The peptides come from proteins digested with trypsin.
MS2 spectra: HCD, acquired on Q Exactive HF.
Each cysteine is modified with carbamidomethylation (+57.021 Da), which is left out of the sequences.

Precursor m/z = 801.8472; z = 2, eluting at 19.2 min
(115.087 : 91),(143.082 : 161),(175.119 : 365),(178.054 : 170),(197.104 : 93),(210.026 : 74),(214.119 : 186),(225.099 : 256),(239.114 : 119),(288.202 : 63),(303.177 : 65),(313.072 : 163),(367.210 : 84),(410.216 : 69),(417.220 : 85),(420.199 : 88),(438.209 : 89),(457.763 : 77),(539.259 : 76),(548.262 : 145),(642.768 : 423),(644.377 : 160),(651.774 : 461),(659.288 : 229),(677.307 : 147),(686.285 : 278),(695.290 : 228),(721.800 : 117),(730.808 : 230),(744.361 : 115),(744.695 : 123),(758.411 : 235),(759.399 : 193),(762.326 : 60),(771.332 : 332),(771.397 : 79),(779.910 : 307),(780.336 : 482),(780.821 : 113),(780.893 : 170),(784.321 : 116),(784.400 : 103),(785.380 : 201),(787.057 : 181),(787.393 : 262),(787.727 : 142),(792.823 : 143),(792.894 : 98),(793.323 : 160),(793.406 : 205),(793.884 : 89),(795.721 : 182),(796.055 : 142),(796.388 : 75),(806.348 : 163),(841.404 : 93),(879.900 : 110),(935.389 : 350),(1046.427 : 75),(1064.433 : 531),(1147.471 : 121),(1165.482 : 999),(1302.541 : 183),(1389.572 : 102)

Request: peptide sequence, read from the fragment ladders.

Given a precursor m/z of 801.8472 and a charge of 2+, the neutral mass equals 1601.680 Da.

y ions: C-terminus first, starting mass water plus a proton (19.018):
y1 175.119: +156.101 = R
y2 303.177: +128.058 = Q
y3 417.220: +114.043 = N
y4 548.262: +131.042 = M
y5 677.307: +129.045 = E
y6 806.348: +129.041 = E
y7 935.389: +129.041 = E
y8 1064.433: +129.044 = E
y9 1165.482: +101.049 = T
y10 1302.541: +137.059 = H
y11 1389.572: +87.031 = S
Delta (MH+ - last y): 213.12 = maybe G + R, or N + V; order not shown

From the N-terminus, the b series, with one proton (1.007) as its origin:
b(n) 143.082: +142.075 = perhaps A + A
b(n) 214.119: +71.037 = A
b(n) 438.209: +224.090 = maybe H + S; order not shown
b(n) 539.259: +101.050 = T

Partial sequence: [gap 142.075]ASHTEEEEMNQR.

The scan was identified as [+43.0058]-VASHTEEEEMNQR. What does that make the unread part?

142.075: [+43.0058]-V, 142.074 by calculation
The whole peptide comes to 1601.674 Da, against 1601.680 measured.

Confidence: 90%
Ion assignments: 175.119 (y1) | 303.177 (y2) | 417.220 (y3) | 548.262 (y4) | 677.307 (y5) | 806.348 (y6) | 935.389 (y7) | 1064.433 (y8) | 1165.482 (y9) | 1302.541 (y10) | 651.774 (y10 2+) | 1389.572 (y11) | 695.290 (y11 2+) | 730.808 (y12 2+) | 143.082 (b1) | 214.119 (b2) | 438.209 (b4) | 539.259 (b5) | 659.288 (y5-H2O) | 1046.427 (y8-H2O) | 1147.471 (y9-H2O) | 642.768 (y10-H2O 2+) | 686.285 (y11-H2O 2+) | 721.800 (y12-H2O 2+) | 420.199 (b4-H2O) | 115.087 (a1) | 410.216 (a4) | 197.104 (internal-SH-CO) | 225.099 (internal-SH) | 239.114 (internal-HT)